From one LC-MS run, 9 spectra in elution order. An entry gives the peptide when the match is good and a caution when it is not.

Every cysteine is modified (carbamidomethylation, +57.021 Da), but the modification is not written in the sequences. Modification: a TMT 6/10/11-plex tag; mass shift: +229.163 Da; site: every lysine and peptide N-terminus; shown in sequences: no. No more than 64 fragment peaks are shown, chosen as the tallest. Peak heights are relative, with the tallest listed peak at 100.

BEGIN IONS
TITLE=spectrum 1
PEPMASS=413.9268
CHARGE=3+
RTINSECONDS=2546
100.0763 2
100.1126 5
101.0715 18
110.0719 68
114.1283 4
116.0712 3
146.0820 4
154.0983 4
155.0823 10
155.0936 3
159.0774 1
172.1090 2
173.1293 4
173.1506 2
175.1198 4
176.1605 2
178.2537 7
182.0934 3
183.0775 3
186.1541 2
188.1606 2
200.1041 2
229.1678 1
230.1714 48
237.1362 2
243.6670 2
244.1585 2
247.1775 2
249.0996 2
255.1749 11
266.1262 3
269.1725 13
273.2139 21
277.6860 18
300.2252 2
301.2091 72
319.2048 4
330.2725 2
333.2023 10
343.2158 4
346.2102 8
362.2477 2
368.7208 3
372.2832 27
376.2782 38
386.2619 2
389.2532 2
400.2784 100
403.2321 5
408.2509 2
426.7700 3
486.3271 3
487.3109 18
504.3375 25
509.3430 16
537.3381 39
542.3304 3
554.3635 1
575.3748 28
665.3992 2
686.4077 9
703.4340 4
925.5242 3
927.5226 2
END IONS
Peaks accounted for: 376.2782 is y1, 504.3375 is y2, 575.3748 is y3, 703.4340 is y4, 301.2091 is b1, 400.2784 is b2, 537.3381 is b3, 269.1725 is b3^2+, 665.3992 is b4, 333.2023 is b4^2+, 368.7208 is b5^2+, 486.3271 is y2-H2O, 487.3109 is y2-NH3, 244.1585 is y2-NH3^2+, 686.4077 is y4-NH3, 273.2139 is a1, 372.2832 is a2, 509.3430 is a3, 408.2509 is prec-NH3^3+, 172.1090 is int(QA-CO), 200.1041 is int(QA), 237.1362 is int(VH), 266.1262 is int(HQ), 101.0715 is Q immonium, 110.0719 is H immonium, 230.1714 is cleaved tag
Interpretation: AVHQAQK, 0.99
Intensity explained: 80%; Source protein: Nucleotide-binding protein Dhaf_3127 (Dhaf_3127, B8G089); Residues: 21-27; Order not fixed by the main ion series: none

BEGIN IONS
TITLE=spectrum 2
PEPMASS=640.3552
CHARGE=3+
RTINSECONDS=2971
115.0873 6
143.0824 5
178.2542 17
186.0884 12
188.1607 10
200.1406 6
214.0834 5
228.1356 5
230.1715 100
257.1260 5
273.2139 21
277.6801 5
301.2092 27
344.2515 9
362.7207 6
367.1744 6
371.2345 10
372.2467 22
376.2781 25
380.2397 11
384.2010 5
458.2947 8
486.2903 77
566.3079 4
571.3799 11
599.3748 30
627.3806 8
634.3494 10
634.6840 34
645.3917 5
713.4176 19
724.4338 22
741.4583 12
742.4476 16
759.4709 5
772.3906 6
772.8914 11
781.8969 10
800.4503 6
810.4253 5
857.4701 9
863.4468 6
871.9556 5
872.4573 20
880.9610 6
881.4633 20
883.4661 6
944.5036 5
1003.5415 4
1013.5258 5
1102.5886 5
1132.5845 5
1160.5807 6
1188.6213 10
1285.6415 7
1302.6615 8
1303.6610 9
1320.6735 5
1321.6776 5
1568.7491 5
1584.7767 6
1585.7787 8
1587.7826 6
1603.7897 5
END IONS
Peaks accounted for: 376.2781 is y1, 759.4709 is y4, 380.2397 is y4^2+, 1320.6735 is y10, 301.2092 is b1, 372.2467 is b2, 486.2903 is b3, 599.3748 is b4, 713.4176 is b5, 800.4503 is b6, 857.4701 is b7, 944.5036 is b8, 1160.5807 is b10, 772.3906 is b13^2+, 741.4583 is y4-H2O, 742.4476 is y4-NH3, 1188.6213 is y9-H2O, 1302.6615 is y10-H2O, 1303.6610 is y10-NH3, 1013.5258 is b9-H2O, 273.2139 is a1, 344.2515 is a2, 458.2947 is a3, 571.3799 is a4, 1132.5845 is a10, 634.3494 is prec-H2O^3+, 634.6840 is prec-NH3^3+, 186.0884 is int(AN), 200.1406 is int(NI-CO), 228.1356 is int(NI), 384.2010 is int(P[Oxidation]NR), 230.1715 is cleaved tag, 1321.6776 is y10 13C
Interpretation: AANINSGSSEP[Oxidation]NRK, 0.55

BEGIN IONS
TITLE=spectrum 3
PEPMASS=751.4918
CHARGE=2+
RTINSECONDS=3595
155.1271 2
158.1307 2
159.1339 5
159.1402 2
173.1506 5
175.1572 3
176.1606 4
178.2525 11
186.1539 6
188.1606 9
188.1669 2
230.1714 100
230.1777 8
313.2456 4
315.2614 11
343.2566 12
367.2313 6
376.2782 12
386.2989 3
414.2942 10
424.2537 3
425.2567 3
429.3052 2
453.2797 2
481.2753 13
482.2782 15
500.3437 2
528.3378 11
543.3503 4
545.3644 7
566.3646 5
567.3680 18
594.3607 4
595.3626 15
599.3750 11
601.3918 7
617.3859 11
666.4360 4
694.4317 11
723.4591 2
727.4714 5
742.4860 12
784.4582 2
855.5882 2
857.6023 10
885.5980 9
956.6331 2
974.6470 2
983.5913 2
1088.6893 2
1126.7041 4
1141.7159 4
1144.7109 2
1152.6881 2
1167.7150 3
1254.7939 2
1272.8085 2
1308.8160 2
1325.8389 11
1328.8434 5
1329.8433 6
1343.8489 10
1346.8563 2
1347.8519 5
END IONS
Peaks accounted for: 376.2782 is y1, 617.3859 is y3, 974.6470 is y4, 1088.6893 is y5, 343.2566 is b1, 414.2942 is b2, 528.3378 is b3, 885.5980 is b4, 1126.7041 is b6, 599.3750 is y3-H2O, 956.6331 is y4-H2O, 315.2614 is a1, 386.2989 is a2, 500.3437 is a3, 857.6023 is a4, 742.4860 is prec-H2O^2+, 543.3503 is int(ANK), 230.1714 is cleaved tag
Interpretation: LANKP[Oxidation]QK, 0.70

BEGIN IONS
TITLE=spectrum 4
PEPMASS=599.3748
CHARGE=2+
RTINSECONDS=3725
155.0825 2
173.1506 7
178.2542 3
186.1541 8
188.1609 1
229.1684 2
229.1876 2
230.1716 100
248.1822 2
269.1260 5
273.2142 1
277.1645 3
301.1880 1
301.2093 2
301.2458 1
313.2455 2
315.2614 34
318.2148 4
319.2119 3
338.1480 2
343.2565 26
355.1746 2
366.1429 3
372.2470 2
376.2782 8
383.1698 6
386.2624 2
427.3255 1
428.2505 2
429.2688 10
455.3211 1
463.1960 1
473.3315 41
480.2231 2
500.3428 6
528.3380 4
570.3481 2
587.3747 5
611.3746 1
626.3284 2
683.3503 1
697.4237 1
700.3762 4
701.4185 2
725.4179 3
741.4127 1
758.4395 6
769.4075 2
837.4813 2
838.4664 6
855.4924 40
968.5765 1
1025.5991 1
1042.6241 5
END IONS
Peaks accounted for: 376.2782 is y1, 473.3315 is y2, 587.3747 is y3, 701.4185 is y4, 758.4395 is y5, 855.4924 is y6, 428.2505 is y6^2+, 343.2565 is b1, 611.3746 is b4, 725.4179 is b5, 455.3211 is y2-H2O, 570.3481 is y3-NH3, 741.4127 is y5-NH3, 838.4664 is y6-NH3, 315.2614 is a1, 697.4237 is a5, 155.0825 is int(PG), 269.1260 is int(PGN), 383.1698 is int(PGNN), 480.2231 is int(PGNNP), 230.1716 is cleaved tag
Interpretation: IPGNNPK, 0.99
Intensity explained: 76%; Source protein: Citryl-CoA lyase (Dhaf_3086, B8G048); Residues: 10-16; Order not fixed by the main ion series: none

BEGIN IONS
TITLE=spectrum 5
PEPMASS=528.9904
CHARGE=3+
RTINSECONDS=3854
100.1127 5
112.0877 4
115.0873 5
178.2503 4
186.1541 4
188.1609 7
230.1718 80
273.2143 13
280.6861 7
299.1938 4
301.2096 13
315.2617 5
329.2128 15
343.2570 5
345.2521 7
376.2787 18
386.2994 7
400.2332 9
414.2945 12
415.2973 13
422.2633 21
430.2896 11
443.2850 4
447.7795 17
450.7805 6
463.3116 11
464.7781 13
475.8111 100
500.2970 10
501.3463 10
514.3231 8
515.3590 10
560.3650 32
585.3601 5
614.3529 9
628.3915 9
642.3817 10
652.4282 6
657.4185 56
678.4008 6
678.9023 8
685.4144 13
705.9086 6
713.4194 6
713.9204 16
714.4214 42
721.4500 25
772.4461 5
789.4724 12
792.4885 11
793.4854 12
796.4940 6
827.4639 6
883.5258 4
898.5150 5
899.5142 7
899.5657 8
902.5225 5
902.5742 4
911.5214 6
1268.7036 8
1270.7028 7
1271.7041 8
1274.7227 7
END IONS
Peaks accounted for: 376.2787 is y1, 463.3116 is y2, 560.3650 is y3, 280.6861 is y3^2+, 657.4185 is y4, 329.2128 is y4^2+, 450.7805 is y6^2+, 301.2096 is b1, 414.2945 is b2, 628.3915 is b4, 685.4144 is b5, 772.4461 is b6, 464.7781 is b7^2+, 796.4940 is y5-NH3, 883.5258 is y6-NH3, 911.5214 is b7-NH3, 273.2143 is a1, 386.2994 is a2, 400.2332 is int(VGSR), 112.0877 is R-NH3 immonium, 230.1718 is cleaved tag
Interpretation: ALDVGSRPPSK, 0.99
Intensity explained: 41%; Source protein: NADPH-dependent FMN reductase (Dhaf_2303, B8FTA0); Residues: 92-102; Order not fixed by the main ion series: D3-V4

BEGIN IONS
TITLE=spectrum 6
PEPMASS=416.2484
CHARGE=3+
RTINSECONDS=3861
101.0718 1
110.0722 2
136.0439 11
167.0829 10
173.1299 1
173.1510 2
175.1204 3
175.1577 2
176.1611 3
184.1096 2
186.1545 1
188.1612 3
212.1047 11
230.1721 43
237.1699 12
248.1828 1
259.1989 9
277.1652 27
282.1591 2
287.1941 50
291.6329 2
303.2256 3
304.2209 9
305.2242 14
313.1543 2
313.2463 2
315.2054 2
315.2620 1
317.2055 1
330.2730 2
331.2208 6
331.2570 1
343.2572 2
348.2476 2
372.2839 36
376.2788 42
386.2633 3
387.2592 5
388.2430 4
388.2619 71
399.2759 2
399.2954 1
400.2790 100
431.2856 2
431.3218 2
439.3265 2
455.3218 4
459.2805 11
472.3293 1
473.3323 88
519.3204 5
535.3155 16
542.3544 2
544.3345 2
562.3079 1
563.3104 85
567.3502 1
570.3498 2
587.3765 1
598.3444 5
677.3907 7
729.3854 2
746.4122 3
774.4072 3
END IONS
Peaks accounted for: 376.2788 is y1, 473.3323 is y2, 237.1699 is y2^2+, 587.3765 is y3, 287.1941 is b1, 400.2790 is b2, 563.3104 is b3, 774.4072 is b5, 455.3218 is y2-H2O, 570.3498 is y3-NH3, 259.1989 is a1, 372.2839 is a2, 535.3155 is a3, 746.4122 is a5, 184.1096 is int(PN-CO), 212.1047 is int(PN), 230.1721 is cleaved tag
Interpretation: GLM[Dioxidation]PNPK, 0.90
Intensity explained: 67%; Source protein: Large ribosomal subunit protein uL1 (rplA, B8G1V1); Residues: 135-141; Order not fixed by the main ion series: none

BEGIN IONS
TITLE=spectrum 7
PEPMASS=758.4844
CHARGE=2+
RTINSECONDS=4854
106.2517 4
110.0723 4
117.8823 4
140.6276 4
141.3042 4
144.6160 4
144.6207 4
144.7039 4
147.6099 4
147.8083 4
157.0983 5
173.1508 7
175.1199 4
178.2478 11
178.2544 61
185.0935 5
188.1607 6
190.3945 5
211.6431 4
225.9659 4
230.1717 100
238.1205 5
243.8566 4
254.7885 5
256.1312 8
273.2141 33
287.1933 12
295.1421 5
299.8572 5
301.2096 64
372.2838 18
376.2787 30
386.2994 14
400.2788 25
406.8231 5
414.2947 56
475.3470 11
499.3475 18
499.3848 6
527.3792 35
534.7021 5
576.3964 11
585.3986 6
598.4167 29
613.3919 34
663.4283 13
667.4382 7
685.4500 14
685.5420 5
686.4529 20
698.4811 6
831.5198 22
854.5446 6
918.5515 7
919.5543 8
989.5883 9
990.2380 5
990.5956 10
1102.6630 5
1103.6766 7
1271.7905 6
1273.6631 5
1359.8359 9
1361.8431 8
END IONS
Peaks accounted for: 376.2787 is y1, 475.3470 is y2, 576.3964 is y3, 663.4283 is y4, 831.5198 is y6, 918.5515 is y7, 989.5883 is y8, 301.2096 is b1, 414.2947 is b2, 527.3792 is b3, 598.4167 is b4, 685.4500 is b5, 667.4382 is b5-H2O, 273.2141 is a1, 386.2994 is a2, 499.3848 is a3, 157.0983 is int(SP-CO), 185.0935 is int(SP), 238.1205 is int(ASP-H2O), 256.1312 is int(ASP), 230.1717 is cleaved tag, 990.5956 is y8 13C
Interpretation: AIIASPASTVK, 0.99
Intensity explained: 57%; Source protein: NMT1/THI5 like domain protein (Dhaf_2659, B8FW73); Residues: 126-136; Order not fixed by the main ion series: P6-A7

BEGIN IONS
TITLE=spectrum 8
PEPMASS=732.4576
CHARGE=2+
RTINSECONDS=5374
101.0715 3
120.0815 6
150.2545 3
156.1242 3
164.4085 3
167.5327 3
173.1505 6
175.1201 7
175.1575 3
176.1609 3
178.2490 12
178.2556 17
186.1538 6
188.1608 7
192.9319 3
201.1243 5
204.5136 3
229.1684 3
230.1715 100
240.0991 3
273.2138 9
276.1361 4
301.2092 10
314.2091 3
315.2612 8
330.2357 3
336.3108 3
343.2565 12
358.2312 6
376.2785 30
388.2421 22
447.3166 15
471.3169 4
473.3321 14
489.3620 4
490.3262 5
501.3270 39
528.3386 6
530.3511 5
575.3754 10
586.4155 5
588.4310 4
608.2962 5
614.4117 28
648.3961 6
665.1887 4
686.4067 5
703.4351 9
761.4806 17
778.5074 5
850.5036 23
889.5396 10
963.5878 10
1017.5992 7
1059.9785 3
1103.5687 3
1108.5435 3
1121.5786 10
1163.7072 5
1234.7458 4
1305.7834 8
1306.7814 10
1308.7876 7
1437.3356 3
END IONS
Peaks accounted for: 376.2785 is y1, 447.3166 is y2, 575.3754 is y3, 703.4351 is y4, 850.5036 is y5, 963.5878 is y6, 1163.7072 is y8, 301.2092 is b1, 388.2421 is b2, 501.3270 is b3, 614.4117 is b4, 761.4806 is b5, 889.5396 is b6, 1017.5992 is b7, 686.4067 is y4-NH3, 273.2138 is a1, 473.3321 is a3, 586.4155 is a4, 201.1243 is int(SL), 276.1361 is int(FQ), 314.2091 is int(SLI), 101.0715 is Q immonium, 120.0815 is F immonium, 230.1715 is cleaved tag
Interpretation: ASLIFQQAK, 0.99
Intensity explained: 64%; Source protein: Extracellular ligand-binding receptor (Dhaf_4926, B8G0I4); Residues: 248-256; Order not fixed by the main ion series: none

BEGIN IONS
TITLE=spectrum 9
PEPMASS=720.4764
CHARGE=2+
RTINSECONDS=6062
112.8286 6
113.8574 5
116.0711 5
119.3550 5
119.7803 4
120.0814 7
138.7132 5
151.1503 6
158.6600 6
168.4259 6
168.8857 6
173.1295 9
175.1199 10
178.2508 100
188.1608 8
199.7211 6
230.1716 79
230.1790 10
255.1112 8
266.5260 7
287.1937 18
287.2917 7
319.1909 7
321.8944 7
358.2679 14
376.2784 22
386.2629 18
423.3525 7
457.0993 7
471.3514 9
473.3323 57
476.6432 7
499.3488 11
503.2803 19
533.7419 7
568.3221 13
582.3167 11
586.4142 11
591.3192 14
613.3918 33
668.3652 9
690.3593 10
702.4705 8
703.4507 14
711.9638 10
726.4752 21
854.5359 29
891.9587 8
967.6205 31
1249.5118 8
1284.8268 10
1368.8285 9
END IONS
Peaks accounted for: 376.2784 is y1, 473.3323 is y2, 586.4142 is y3, 287.1937 is b1, 386.2629 is b2, 499.3488 is b3, 613.3918 is b4, 726.4752 is b5, 854.5359 is b6, 967.6205 is b7, 358.2679 is a2, 471.3514 is a3, 711.9638 is prec-NH3^2+, 230.1716 is cleaved tag
Interpretation: GVLNLQLPK, 0.99
Intensity explained: 48%; Source protein: ABC transporter ATP-binding protein (Dhaf_2604, B8FVC2); Residues: 112-120; Order not fixed by the main ion series: none

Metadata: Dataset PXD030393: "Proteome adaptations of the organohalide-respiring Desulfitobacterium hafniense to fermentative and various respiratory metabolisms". Sample source (organism): Desulfitobacterium hafniense DCB-2. The sample: strain: DCB-2; material: cells; extract: OFF-Gel peptide fraction; fraction: 12. Protease used: trypsin. Spectra were recorded on Orbitrap Fusion Lumos using HCD fragmentation.